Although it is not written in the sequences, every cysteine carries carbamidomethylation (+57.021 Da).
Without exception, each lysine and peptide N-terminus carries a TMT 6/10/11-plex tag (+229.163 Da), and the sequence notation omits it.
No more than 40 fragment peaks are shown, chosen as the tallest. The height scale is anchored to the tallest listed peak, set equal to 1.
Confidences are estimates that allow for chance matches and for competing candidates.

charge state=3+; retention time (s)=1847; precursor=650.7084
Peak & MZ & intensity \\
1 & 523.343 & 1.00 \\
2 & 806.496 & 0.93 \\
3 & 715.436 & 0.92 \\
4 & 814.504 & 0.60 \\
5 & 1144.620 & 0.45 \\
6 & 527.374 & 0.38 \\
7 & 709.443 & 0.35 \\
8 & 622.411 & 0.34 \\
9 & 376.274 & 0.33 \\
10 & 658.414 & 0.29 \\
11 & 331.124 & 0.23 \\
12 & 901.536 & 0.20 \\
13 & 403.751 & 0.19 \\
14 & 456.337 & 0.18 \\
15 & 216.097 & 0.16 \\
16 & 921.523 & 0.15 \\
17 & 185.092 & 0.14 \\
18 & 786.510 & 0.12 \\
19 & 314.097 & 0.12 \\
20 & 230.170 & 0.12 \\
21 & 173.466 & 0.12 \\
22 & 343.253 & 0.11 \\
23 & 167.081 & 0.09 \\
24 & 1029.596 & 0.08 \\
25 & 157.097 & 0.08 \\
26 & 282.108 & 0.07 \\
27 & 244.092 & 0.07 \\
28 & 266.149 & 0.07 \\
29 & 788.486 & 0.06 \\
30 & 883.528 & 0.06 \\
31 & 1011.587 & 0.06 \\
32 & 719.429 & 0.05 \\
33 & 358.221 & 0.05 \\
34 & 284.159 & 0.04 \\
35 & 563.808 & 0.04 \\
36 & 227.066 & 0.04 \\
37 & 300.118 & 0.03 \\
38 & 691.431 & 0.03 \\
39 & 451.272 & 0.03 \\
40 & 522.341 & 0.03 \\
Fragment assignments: y2 (523.343) | y5 (806.496) | b5 (715.436) | b6 (814.504) | b9 (1144.620) | b3 (527.374) | y4 (709.443) | y3 (622.411) | y1 (376.274) | b4 (658.414) | internal-SQD (331.124) | b7 (901.536) | y5++ (403.751) | b2 (456.337) | internal-SQ (216.097) | y6 (921.523) | internal-PS (185.092) | a6 (786.510) | whole tag (230.170) | b1 (343.253) | internal-PS-H2O (167.081) | b8 (1029.596) | internal-GV (157.097) | internal-DPS-H2O (282.108) | internal-QD (244.092) | internal-PSV-H2O (266.149) | y5-H2O (788.486) | b7-H2O (883.528) | b8-H2O (1011.587) | internal-PSV (284.159) | internal-DPS (300.118) | y4-H2O (691.431)
Suggested sequence: LLAMGVSQDPSVFK (near certain)
Modified residues: only the fixed ones | Formula: C83[13C]8H150N18[15N]2O24S | Theoretical neutral mass: 1949.1062 Da | Backbone bonds with an ion: 13 of 13 | Organism: Chaetomium thermophilum | Neutral mass: 1949.103 Da | Residues whose order the peaks leave open: none

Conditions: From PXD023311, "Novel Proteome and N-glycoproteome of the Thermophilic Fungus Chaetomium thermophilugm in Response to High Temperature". The sample analysed here came from Thermochaetoides thermophila. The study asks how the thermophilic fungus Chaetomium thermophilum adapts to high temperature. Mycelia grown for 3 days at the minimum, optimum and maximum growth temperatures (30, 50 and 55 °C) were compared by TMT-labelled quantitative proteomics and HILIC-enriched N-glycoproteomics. The sample: strain: CGMCC 3.17990; material: mycelium; medium: CCM medium; time: 3 days growth; temperature: 30, 50 and 55 °C mixed in one TMT set; fraction: 1. Enzyme: trypsin. Instrument used: Q Exactive Plus. Fragmentation used: HCD.